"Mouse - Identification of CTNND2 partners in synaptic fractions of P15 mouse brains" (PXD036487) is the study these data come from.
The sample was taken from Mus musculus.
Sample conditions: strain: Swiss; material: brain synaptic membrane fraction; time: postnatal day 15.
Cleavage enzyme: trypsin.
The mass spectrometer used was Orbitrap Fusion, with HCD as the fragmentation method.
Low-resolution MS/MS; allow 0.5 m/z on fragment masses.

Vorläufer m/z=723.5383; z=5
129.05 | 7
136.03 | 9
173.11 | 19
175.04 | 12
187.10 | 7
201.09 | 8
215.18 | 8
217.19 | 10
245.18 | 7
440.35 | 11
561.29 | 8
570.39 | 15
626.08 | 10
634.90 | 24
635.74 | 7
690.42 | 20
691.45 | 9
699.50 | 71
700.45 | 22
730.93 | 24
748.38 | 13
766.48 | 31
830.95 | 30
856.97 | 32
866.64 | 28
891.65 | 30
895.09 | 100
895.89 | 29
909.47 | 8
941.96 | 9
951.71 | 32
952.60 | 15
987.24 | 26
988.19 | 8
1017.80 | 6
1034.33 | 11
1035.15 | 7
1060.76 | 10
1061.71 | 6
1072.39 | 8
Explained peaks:
- y1 +R, 175.04
- y12++, 730.93
- y13++ +A, 766.48
- y14++ +E, 830.95
- y15++ +A, 866.64
- y16++ +G, 895.09
- y17++ +L, 951.71
- y18++ +A, 987.24
- y19++ +F, 1060.76
- y29+++, 1072.39
- b3++ +QRD, 201.09
- b8++, 440.35
- b10++ +ME, 570.39
- b12++ +EE, 699.50
- b15++ +PFA, 856.97
- b17++ +LG, 941.96
- b11++ or y17+++, 634.90
Peptide call: QRDHGEVGMEEEPFALGAEASNFQQEPIARDR
Conf.: 0.90
Error: -2.8 ppm
Bonds covered: 13 of 31
Protein: Synaptopodin (Synpo, Q8CC35)
Protein positions: 639-670
Measured neutral mass: 3612.655 Da